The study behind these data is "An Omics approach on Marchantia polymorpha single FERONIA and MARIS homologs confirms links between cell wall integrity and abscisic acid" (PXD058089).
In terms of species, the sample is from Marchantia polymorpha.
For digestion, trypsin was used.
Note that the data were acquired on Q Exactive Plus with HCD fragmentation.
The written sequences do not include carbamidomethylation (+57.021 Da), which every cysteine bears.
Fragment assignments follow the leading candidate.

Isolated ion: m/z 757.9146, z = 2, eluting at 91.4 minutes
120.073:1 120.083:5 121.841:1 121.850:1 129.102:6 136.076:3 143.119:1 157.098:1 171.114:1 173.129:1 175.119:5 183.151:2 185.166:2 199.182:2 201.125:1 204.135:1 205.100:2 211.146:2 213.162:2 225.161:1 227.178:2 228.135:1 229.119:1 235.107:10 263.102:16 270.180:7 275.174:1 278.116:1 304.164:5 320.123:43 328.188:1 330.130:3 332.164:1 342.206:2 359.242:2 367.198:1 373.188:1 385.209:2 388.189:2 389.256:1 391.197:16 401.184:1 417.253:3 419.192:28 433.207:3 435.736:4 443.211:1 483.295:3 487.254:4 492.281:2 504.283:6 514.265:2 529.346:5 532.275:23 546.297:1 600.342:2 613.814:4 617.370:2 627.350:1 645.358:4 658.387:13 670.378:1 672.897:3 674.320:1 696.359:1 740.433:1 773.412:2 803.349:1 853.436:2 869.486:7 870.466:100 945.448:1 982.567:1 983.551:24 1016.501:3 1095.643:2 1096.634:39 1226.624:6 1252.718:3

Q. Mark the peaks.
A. 175.119 [y1], 359.242 [y3], 529.346 [y5], 658.387 [y6], 773.412 [y7], 870.466 [y8], 435.736 [y8(2+)], 983.551 [y9], 492.281 [y9(2+)], 1096.634 [y10], 1252.718 [y12], 263.102 [b2], 320.123 [b3], 419.192 [b4], 532.275 [b5], 645.358 [b6], 853.436 [y8-NH3], 401.184 [b4-H2O], 514.265 [b5-H2O], 627.350 [b6-H2O], 235.107 [a2], 391.197 [a4], 504.283 [a5], 129.102 [GV-CO internal], 143.119 [GI-CO internal], 157.098 [GV internal], 171.114 [GI internal], 211.146 [IP internal], 270.180 [GVL internal], 304.164 [FGV internal], 120.083 [immonium F]

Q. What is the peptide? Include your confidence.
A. DFGVLIPDQ[Deamidated]GIALR (confident)

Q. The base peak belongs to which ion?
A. m/z 870.466: y8, the last 8 residues (PDQGIALR), charge 1+.